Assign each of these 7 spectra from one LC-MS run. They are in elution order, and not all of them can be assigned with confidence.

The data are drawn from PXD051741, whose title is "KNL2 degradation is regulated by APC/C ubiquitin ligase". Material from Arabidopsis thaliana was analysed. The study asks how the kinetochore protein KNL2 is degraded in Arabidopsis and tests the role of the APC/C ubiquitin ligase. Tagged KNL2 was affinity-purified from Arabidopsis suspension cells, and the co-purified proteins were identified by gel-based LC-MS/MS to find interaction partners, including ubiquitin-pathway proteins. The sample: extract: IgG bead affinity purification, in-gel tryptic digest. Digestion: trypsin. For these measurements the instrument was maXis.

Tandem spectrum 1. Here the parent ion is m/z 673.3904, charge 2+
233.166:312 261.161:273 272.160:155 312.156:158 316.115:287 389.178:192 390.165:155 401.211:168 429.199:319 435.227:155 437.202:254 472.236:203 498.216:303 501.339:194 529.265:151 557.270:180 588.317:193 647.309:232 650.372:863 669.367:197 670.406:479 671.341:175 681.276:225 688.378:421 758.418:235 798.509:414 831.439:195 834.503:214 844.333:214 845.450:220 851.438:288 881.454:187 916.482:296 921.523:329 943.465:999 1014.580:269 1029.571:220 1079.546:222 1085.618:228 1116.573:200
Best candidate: IFASEPTVLQLK, probability 90%
Interpreted peaks: [(798.509, "y7"), (233.166, "a2"), (261.161, "b2"), (1014.580, "y9"), (1085.618, "y10"), (845.450, "b8"), (501.339, "y4")]

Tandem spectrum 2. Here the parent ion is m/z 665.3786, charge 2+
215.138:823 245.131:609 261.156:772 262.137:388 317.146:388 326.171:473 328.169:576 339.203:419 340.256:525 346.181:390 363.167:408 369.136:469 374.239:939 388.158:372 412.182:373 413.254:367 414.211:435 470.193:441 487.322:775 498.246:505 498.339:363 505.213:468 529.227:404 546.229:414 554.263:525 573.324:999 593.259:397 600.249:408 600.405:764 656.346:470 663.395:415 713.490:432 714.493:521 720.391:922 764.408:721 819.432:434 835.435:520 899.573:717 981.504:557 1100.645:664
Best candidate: SAASNWLLLINK, probability 99%
Interpreted peaks: [(374.239, "y3"), (487.322, "y4"), (261.156, "y2"), (600.405, "y5"), (899.573, "y7"), (1100.645, "y9"), (340.256, "internal-LLL"), (414.211, "internal-NWL"), (713.490, "y6"), (317.146, "b4"), (388.158, "internal-SNW"), (413.254, "internal-WLL")]

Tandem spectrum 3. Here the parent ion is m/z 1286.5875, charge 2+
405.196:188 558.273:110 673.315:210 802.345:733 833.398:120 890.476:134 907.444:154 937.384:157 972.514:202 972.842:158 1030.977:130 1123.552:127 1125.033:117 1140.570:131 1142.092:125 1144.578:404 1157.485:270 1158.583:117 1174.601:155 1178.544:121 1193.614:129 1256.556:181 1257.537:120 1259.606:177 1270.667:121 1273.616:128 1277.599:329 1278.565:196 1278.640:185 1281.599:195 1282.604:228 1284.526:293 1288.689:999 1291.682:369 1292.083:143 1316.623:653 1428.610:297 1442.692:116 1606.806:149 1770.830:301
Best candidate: DTIEVDEPEEVGDPLTAEEVEEK, probability 90%
Interpreted peaks: [(802.345, "b7"), (1316.623, "y12"), (1144.578, "y10"), (1277.599, "precursor-H2O²⁺"), (1770.830, "y16"), (1428.610, "b13"), (1157.485, "b10"), (673.315, "b6"), (405.196, "y3"), (1256.556, "b11"), (1259.606, "y11"), (1178.544, "y21²⁺"), (833.398, "y7"), (558.273, "b5")]

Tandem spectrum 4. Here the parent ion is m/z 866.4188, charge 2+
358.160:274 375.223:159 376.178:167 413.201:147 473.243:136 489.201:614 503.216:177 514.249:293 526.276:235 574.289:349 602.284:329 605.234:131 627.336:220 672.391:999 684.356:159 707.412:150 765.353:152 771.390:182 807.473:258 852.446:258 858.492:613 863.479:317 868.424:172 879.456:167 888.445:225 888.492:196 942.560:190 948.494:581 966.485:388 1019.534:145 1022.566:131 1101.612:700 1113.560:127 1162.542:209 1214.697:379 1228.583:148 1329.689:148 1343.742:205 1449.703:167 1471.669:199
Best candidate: FLDQDFSGDALTQFK, probability 90%
Interpreted peaks: [(966.485, "y9"), (1471.669, "y13"), (879.456, "y8"), (707.412, "y6"), (1228.583, "y11"), (1113.560, "y10")]

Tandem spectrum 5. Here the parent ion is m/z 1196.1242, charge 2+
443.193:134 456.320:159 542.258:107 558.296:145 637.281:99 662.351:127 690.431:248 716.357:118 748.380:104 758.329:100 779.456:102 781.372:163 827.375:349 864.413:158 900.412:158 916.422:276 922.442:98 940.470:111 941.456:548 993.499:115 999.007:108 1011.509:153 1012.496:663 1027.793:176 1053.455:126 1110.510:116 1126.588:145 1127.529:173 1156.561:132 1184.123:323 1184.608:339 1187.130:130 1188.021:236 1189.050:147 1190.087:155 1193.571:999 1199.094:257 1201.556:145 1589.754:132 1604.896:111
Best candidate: [Acetyl]-ATPMVSSAGGLLAM[Oxidation]LNEPHPVLK, probability 60%
Interpreted peaks: [(690.431, "y6"), (456.320, "y4"), (443.193, "b4"), (1187.130, "precursor-H2O²⁺"), (1604.896, "y15"), (542.258, "b5")]

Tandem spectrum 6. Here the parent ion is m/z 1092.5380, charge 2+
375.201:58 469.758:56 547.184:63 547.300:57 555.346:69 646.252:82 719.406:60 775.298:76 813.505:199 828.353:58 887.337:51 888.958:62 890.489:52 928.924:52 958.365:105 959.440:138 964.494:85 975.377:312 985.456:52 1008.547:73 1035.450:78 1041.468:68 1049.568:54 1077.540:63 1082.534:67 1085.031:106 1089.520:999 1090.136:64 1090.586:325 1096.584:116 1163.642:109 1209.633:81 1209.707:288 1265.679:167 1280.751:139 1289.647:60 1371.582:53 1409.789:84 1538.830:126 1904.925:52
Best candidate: EGDNMVEEAPADIPTLLELK, probability 90%
Interpreted peaks: [(975.377, "b9"), (1209.707, "y11"), (813.505, "y7"), (1280.751, "y12"), (1538.830, "y14"), (1409.789, "y13"), (646.252, "b6"), (775.298, "b7"), (547.184, "b5"), (1371.582, "b13")]

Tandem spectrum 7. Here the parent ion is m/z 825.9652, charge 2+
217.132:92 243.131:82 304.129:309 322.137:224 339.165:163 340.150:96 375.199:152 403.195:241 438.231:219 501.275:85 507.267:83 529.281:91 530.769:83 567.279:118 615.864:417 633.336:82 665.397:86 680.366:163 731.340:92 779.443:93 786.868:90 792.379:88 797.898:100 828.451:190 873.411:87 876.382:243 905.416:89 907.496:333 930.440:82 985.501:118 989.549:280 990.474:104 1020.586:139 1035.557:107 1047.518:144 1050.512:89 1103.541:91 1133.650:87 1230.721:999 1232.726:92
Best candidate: SFSVPLIQVFTSAVR, probability 99%
Interpreted peaks: [(1230.721, "y11"), (615.864, "y11²⁺"), (907.496, "y8"), (304.129, "b3-H2O"), (403.195, "b4-H2O"), (322.137, "b3"), (680.366, "y6"), (375.199, "internal-QVF"), (1020.586, "y9"), (779.443, "y7"), (1133.650, "y10"), (665.397, "y12²⁺")]